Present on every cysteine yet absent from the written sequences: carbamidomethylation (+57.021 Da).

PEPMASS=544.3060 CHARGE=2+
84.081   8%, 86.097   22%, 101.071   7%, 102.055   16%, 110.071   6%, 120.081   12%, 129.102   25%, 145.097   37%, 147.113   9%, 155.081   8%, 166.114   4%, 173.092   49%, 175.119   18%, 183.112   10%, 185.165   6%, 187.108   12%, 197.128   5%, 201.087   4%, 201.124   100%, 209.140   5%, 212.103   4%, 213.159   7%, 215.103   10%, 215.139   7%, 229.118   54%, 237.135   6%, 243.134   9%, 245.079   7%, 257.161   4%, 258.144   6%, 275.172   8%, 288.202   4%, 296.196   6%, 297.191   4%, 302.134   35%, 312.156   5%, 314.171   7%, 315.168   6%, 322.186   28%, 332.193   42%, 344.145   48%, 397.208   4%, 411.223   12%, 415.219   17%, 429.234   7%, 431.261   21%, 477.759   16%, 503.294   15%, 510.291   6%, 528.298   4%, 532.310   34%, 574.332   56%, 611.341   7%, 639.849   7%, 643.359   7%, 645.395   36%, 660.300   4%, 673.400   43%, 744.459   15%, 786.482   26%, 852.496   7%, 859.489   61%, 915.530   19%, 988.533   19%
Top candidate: TAELVASQLR
Estimated confidence: 90%
Mods: none; Intensity explained: 35%; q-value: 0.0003; From protein: Transcriptional regulator (GntR-family) (FRAAL4915, Q0RG33); Protein's organism: Frankia alni
Assignments: 574.332 y5; 173.092 b2; 673.400 y6; 145.097 a2; 302.134 b3; 786.482 y7; 86.097 Imm-L/I; 915.530 y8; 175.119 y1; 415.219 b4; 102.055 Imm-E; 503.294 y4; 155.081 b2-H2O; 314.171 internal-AEL; 101.071 Imm-Q; 258.144 internal-VAS; 397.208 b4-H2O; 288.202 y2
Looks chimeric with: VEDVLTVGQK (2+), giving 147.113 y1; 229.118 b2; 275.172 y2; 332.193 y3; 344.145 b3; 431.261 y4; 532.310 y5; 645.395 y6; 744.459 y7; 859.489 y8; 988.533 y9

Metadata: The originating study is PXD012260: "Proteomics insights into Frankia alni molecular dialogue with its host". The specimen is from Frankia alni ACN14a. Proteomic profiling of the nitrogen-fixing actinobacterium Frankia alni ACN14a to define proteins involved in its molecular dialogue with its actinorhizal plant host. Sample conditions: strain: ACN14a. The proteins underwent trypsin digestion. MS instrument: Q Exactive.